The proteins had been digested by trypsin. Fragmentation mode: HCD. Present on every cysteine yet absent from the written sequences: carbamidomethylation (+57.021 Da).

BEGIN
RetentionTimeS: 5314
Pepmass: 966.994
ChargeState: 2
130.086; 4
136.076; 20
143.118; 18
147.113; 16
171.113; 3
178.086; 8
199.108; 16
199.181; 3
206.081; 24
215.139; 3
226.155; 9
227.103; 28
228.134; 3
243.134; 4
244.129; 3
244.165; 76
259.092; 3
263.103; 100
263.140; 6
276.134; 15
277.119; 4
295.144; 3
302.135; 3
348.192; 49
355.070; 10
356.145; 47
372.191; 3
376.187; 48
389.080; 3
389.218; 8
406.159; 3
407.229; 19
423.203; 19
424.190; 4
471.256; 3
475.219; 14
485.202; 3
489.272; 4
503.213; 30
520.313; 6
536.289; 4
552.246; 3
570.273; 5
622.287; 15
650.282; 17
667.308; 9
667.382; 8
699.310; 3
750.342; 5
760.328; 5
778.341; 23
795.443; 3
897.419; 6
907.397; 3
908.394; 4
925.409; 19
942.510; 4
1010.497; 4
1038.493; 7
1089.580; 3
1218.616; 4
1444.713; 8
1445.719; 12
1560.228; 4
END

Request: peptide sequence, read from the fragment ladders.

In neutral form, the 2+ precursor at m/z 966.994 has a mass of 1931.973 Da.

The y series goes from the C-terminus, and its starting value is water plus a proton (19.018):
y1 147.113: +128.095 = K
y2 244.165: +97.052 = P
y3 407.229: +163.064 = Y
y4 520.313: +113.084 = L/I
y5 667.382: +147.069 = F
y6 795.443: +128.061 = Q
y7 942.510: +147.067 = F
y8 1089.580: +147.070 = F
y9 1218.616: +129.036 = E
y11 1444.713: +226.097 = possibly E + P (order not shown)
Last y ion to whole peptide (MH+): 488.27 = a gap, not read here

b ions read from the N-terminal end; the starting point is a proton (1.007):
b1 206.081: +205.074 = Y with the terminal +42.01
b2 263.103: +57.022 = G
b3 376.187: +113.084 = L/I
b4 489.272: +113.085 = L/I

Reading, N- to C-terminus: [Acetyl]-YGLL<gap 226.097>EFFQFLYPK (unresolved stretches are given as masses). Any L could be I.

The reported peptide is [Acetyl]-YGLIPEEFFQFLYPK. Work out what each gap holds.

PE weighs 226.095, for the gap of 226.097.
The whole peptide comes to 1931.971 Da, against 1931.973 measured.

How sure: very high, 99%
Ion assignments:
263.103  b2
244.165  y2
348.192  a3
376.187  b3
356.145  internal-PEE
503.213  internal-PEEF
227.103  internal-PE
206.081  b1
778.341  internal-PEEFFQ
136.076  immonium Y
407.229  y3
423.203  internal-FFQ
143.118  internal-GL-CO
650.282  internal-PEEFF
199.108  internal-PE-CO
147.113  y1
276.134  internal-FQ
1445.719  y11 iso1
226.155  y2-H2O
1444.713  y11
389.218  y3-H2O
178.086  a1
667.382  y5
520.313  y4
570.273  internal-FFQF
1218.616  y9
130.086  y1-NH3
942.510  y7
277.119  internal-EF
536.289  internal-FQFL
489.272  b4
424.190  internal-EFF
171.113  internal-GL
295.144  internal-FF
795.443  y6
471.256  b4-H2O
406.159  internal-EEF
259.092  internal-EE
552.246  internal-EFFQ
1089.580  y8